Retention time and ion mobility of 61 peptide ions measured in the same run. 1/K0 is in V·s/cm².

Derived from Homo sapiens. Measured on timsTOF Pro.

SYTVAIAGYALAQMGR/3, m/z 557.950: 79.2 min, 1/K0 0.915
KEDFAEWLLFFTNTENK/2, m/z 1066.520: 100.9 min, 1/K0 1.210
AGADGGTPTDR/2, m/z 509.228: 4.7 min, 1/K0 0.822
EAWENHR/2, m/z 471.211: 6.6 min, 1/K0 0.807
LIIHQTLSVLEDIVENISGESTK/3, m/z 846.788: 107.7 min, 1/K0 0.997
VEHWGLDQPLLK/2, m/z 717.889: 57.3 min, 1/K0 1.025
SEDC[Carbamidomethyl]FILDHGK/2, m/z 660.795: 37.2 min, 1/K0 0.966
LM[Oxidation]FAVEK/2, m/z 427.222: 36.9 min, 1/K0 0.797
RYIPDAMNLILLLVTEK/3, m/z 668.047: 107.3 min, 1/K0 0.954
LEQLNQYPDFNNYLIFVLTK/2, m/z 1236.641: 105.3 min, 1/K0 1.331
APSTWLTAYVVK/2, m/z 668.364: 70.2 min, 1/K0 0.979
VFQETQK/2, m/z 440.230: 12.2 min, 1/K0 0.790
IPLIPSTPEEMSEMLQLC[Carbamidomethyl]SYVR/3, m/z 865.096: 104.9 min, 1/K0 1.077
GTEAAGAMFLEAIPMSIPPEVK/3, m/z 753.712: 100.6 min, 1/K0 0.987
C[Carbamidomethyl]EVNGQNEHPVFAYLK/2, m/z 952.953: 48.6 min, 1/K0 1.152
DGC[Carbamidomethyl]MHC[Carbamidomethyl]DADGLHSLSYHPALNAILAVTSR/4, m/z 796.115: 76.4 min, 1/K0 0.997
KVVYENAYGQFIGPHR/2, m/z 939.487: 43.7 min, 1/K0 1.172
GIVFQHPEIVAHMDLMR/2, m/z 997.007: 67.2 min, 1/K0 1.220
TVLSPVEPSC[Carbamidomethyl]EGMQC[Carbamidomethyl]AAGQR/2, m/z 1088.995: 50.1 min, 1/K0 1.213
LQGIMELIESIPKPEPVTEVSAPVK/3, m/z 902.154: 101.3 min, 1/K0 1.049
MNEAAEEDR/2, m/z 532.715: 12.5 min, 1/K0 0.849
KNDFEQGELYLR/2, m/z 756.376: 46.0 min, 1/K0 1.027
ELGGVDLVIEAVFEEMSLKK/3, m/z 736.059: 109.8 min, 1/K0 0.961
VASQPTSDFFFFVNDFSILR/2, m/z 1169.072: 109.1 min, 1/K0 1.280
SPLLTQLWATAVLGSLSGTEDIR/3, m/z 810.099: 110.2 min, 1/K0 1.087
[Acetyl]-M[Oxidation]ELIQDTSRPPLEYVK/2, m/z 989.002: 72.8 min, 1/K0 1.231
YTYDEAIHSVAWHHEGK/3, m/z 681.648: 42.2 min, 1/K0 0.937
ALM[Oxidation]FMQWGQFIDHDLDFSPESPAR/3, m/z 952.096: 100.0 min, 1/K0 1.012
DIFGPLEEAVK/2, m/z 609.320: 81.3 min, 1/K0 0.927
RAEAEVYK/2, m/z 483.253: 4.8 min, 1/K0 0.822
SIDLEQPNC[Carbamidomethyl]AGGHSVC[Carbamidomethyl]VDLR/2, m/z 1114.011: 52.8 min, 1/K0 1.219
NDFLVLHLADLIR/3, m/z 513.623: 95.2 min, 1/K0 0.788
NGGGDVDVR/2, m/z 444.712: 11.7 min, 1/K0 0.810
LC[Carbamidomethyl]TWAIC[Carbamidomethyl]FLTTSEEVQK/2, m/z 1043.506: 88.2 min, 1/K0 1.209
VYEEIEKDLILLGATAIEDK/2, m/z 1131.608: 101.3 min, 1/K0 1.313
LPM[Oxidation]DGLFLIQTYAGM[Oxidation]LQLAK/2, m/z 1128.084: 101.6 min, 1/K0 1.290
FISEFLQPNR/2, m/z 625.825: 60.6 min, 1/K0 0.935
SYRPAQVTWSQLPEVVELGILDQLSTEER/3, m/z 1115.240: 106.1 min, 1/K0 1.093
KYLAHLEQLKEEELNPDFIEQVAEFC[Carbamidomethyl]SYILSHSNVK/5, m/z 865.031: 100.3 min, 1/K0 1.061
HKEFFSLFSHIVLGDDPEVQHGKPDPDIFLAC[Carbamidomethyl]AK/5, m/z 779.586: 84.2 min, 1/K0 1.015
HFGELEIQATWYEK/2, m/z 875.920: 64.4 min, 1/K0 1.113
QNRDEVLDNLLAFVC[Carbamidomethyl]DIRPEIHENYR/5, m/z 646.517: 98.0 min, 1/K0 0.923
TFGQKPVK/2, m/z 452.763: 7.9 min, 1/K0 0.803
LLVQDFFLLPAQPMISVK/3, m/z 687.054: 107.0 min, 1/K0 0.880
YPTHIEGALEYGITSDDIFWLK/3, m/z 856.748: 93.5 min, 1/K0 1.000
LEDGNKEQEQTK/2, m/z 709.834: 0.4 min, 1/K0 0.973
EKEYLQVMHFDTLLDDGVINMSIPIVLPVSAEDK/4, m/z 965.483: 106.4 min, 1/K0 1.002
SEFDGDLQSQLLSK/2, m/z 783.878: 61.7 min, 1/K0 1.050
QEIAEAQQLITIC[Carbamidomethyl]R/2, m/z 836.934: 62.2 min, 1/K0 1.082
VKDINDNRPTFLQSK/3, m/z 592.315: 33.7 min, 1/K0 0.823
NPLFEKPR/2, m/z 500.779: 26.4 min, 1/K0 0.876
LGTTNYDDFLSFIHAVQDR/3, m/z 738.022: 91.9 min, 1/K0 0.995
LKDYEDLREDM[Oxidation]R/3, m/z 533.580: 28.0 min, 1/K0 0.800
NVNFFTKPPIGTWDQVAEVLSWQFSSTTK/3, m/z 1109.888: 106.5 min, 1/K0 1.142
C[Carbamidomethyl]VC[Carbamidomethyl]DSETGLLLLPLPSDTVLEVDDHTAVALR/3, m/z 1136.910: 102.3 min, 1/K0 1.145
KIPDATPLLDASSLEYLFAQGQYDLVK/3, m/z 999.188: 105.0 min, 1/K0 1.079
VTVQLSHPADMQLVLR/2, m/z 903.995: 63.4 min, 1/K0 1.178
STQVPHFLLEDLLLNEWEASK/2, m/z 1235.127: 103.9 min, 1/K0 1.311
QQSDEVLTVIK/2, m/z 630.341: 49.4 min, 1/K0 0.964
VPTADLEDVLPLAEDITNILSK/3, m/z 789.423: 112.4 min, 1/K0 1.052
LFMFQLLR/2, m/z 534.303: 86.5 min, 1/K0 0.887